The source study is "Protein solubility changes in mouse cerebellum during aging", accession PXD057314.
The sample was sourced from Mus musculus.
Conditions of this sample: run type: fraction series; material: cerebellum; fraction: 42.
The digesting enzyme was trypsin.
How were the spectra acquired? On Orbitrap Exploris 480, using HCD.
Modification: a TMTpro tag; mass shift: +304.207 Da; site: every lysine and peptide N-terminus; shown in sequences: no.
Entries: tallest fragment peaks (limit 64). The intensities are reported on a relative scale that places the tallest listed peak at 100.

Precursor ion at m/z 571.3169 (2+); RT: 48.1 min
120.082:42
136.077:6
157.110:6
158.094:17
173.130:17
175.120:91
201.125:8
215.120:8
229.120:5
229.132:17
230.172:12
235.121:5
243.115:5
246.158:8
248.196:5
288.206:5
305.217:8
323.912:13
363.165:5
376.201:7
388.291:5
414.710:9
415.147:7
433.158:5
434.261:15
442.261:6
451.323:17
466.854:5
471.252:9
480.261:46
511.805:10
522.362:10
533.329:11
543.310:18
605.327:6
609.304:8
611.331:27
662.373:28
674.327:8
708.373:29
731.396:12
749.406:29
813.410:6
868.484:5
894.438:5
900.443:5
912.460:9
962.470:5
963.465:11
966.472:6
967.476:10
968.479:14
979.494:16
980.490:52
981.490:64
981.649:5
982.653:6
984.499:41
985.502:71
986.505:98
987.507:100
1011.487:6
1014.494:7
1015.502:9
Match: EVESFAR, near certain, 99%
Mods: only the fixed ones; Theoretical neutral mass: 1140.6100 Da; Precursor mass error: +8.1 ppm; Share of listed intensity explained: 32%; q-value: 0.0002; Protein: Probable glutathione peroxidase 8 (Gpx8, Q9D7B7); Location: 121-127; Precursor neutral mass: 1140.619 Da
Marked peaks: 175.120 [y1+], 480.261 [y4+], 120.082 [immonium F], 708.373 [y6+], 749.406 [b4+], 662.373 [b3+], 158.094 [y1-NH3+], 229.132 [y2-NH3+], 434.261 [b1+], 731.396 [b4-H2O+], 533.329 [b2+], 609.304 [y5+], 305.217 [tag ion], 246.158 [y2+], 376.201 [y3-NH3+], 157.110 [y1-H2O+]